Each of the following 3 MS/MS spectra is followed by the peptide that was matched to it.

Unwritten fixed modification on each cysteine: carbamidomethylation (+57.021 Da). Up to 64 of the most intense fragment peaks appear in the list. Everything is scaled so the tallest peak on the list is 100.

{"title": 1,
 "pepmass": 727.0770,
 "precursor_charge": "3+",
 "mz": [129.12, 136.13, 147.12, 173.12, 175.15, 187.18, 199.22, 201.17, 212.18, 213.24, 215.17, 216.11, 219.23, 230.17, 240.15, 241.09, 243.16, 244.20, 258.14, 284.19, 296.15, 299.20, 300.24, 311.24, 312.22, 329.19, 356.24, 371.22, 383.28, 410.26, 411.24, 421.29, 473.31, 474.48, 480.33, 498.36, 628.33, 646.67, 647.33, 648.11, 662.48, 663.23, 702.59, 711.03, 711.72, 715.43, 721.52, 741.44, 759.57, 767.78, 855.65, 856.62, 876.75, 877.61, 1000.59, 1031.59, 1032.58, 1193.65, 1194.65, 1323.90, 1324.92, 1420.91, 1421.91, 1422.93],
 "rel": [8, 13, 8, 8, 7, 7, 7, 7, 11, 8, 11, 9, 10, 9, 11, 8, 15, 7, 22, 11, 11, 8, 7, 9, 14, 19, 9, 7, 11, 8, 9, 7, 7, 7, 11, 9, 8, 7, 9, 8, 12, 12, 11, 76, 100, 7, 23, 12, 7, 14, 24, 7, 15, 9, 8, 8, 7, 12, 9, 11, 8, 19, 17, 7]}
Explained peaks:
711.03	y12++
258.14	b2
329.19	b3
1420.91	y12
1421.91	y12 isotope
876.75	y15++
767.78	y13++
312.22	b3-NH3
662.48	y11++
741.44	b7-H2O
240.15	b2-H2O
1323.90	y11
284.19	y2
411.24	b4-NH3
311.24	b3-H2O
230.17	a2
647.33	b12++
129.12	y1-H2O
1000.59	y8
1324.92	y11 isotope
628.33	b6-H2O
147.12	y1
410.26	b4-H2O
421.29	y3
Proposed peptide: QEAVSMIPPLLLNVRPHHK - high

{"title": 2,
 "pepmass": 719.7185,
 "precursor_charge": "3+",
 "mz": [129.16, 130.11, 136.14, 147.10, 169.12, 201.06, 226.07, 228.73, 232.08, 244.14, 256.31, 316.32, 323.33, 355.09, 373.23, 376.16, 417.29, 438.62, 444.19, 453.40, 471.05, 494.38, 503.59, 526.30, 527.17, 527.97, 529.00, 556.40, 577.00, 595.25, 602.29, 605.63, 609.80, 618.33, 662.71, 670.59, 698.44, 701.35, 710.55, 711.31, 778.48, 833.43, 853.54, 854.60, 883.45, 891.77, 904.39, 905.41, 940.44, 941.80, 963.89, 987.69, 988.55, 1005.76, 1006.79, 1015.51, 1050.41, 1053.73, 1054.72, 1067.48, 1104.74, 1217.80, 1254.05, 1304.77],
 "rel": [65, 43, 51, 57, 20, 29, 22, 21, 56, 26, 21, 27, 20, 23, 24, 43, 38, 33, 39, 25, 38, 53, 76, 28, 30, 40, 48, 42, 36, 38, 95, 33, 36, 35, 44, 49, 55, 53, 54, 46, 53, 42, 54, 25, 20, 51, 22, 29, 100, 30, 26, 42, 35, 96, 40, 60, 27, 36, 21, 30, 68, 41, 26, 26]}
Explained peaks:
940.44	y8
602.29	y5
503.59	b10++
1104.74	b11
129.16	y1-H2O
147.10	y1
853.54	y7
778.48	b15++
891.77	b17++
136.14	imm Y
670.59	b7
662.71	y12++
376.16	y3
556.40	b6
833.43	b8
1217.80	b12
417.29	b8++
1053.73	y9
577.00	y10++
609.80	b12++
1304.77	b13
854.60	y7 isotope
904.39	b9
1054.72	y9 isotope
323.33	b3-H2O
Proposed peptide: LARASGNYATVISHNPETKK - high

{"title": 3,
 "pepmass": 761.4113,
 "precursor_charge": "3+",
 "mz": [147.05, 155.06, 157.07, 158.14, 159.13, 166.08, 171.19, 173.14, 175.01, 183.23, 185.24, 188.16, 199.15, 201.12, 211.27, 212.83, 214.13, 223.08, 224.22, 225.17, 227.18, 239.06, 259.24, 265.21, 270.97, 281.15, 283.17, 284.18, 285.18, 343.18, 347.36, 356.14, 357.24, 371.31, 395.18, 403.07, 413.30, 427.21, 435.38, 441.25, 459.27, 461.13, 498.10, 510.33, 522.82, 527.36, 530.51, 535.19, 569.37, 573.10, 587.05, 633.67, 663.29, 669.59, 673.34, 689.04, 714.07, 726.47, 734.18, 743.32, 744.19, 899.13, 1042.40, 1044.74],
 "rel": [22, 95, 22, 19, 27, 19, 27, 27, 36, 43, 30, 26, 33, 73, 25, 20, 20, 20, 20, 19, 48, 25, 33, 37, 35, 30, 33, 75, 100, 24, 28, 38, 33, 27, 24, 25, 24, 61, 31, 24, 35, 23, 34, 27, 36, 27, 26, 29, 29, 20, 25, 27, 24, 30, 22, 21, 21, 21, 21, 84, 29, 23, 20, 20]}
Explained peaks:
285.18	b4
427.21	b6
356.14	b5
522.82	y12++
175.01	y1
498.10	b7 or b14++
569.37	b8 or y6-NH3
157.07	y1-H2O
673.34	y7
726.47	y8-H2O
214.13	b3 or y2-H2O
Proposed peptide: AAAAAAAAAAAAAAATAASAAASAILGGR - fairly high

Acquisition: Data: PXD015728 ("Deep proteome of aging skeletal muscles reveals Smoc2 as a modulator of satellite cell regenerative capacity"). Sampled organism(s): Homo sapiens. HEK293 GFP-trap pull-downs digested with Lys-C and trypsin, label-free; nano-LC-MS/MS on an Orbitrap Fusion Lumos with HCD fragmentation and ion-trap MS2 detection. The peptides come from proteins digested with trypsin. What were the spectra measured on? Orbitrap Fusion Lumos. MS2 resolution: low (0.5 m/z tolerance).